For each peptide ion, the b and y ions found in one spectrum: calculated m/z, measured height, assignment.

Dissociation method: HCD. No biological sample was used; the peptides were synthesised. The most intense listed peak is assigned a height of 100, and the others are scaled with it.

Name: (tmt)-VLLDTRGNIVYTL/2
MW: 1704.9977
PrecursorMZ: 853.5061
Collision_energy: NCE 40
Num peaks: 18
132.1019 7 y1
233.1496 21 y2
329.2386 83 b1
442.3227 48 b2
464.2949 11 b6²⁺
518.7929 4 y9²⁺
549.8271 32 b8²⁺
555.4067 27 b3
606.3691 22 b9²⁺
655.9033 20 b10²⁺
670.4337 100 b4
737.4350 11 b11²⁺
771.4814 12 b5
787.9588 7 b12²⁺
1036.5786 84 y9
1151.6055 7 y10
1264.6896 8 y11
1377.7737 13 y12

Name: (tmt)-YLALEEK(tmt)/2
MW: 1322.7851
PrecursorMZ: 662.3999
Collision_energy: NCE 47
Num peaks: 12
376.2757 33 y1
393.2336 100 b1
505.3183 22 y2
506.3176 53 b2
577.3547 40 b3
634.3609 9 y3
690.4388 9 b4
747.4450 5 y4
818.4821 6 y5
819.4814 7 b5
931.5662 3 y6
948.5240 1 b6

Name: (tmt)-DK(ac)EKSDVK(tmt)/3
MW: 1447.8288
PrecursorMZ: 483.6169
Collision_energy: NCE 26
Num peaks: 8
376.2757 100 y1
386.7238 84 b4²⁺
430.2398 18 b5²⁺
475.3441 89 y2
487.7532 54 b6²⁺
537.2875 16 b7²⁺
590.3711 40 y3
677.4031 75 y4

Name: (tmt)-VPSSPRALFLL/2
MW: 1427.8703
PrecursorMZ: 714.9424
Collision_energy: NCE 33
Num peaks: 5
329.2386 100 b1
427.2583 4 b6²⁺
592.8531 8 b9²⁺
649.3951 12 b10²⁺
1100.6462 54 y10

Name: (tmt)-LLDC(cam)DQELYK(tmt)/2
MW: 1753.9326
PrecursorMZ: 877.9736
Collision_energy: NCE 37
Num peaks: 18
343.2543 92 b1
376.2757 77 y1
456.3383 38 b2
539.3391 61 y2
571.3653 100 b3
652.4232 40 y3
731.3959 11 b4
781.4657 20 y4
846.4229 72 b5
909.5243 33 y5
974.4814 27 b6
1024.5513 9 y6
1103.5240 56 b7
1184.5819 23 y7
1216.6082 23 b8
1299.6089 14 y8
1379.6714 9 b9
1412.6929 13 y9

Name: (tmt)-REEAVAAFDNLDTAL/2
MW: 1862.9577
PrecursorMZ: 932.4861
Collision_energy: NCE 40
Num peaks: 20
132.1019 9 y1
203.1390 11 y2
304.1867 1 y3
386.2713 11 b1
478.7718 55 b7²⁺
515.3139 4 b2
552.3060 14 b8²⁺
609.8195 100 b9²⁺
644.3565 15 b3
666.8409 34 b10²⁺
715.3936 12 b4
723.3829 4 b11²⁺
780.8964 14 b12²⁺
814.4620 13 b5
885.4991 17 b6
956.5363 18 b7
1103.6046 3 b8
1218.6316 21 b9
1332.6746 9 b10
1560.7855 1 b12

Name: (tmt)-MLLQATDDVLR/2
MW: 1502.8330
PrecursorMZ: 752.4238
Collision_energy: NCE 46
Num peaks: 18
175.1190 100 y1
288.2030 13 y2
361.2107 96 b1
387.2714 61 y3
474.2948 78 b2
502.2984 36 y4
587.3788 46 b3
617.3253 4 y5
715.4374 28 b4
718.3730 3 y6
786.4745 8 b5
789.4101 5 y7
887.5222 1 b6
917.4687 2 y8
1002.5491 3 b7
1030.5527 4 y9
1117.5760 6 b8
1143.6368 3 y10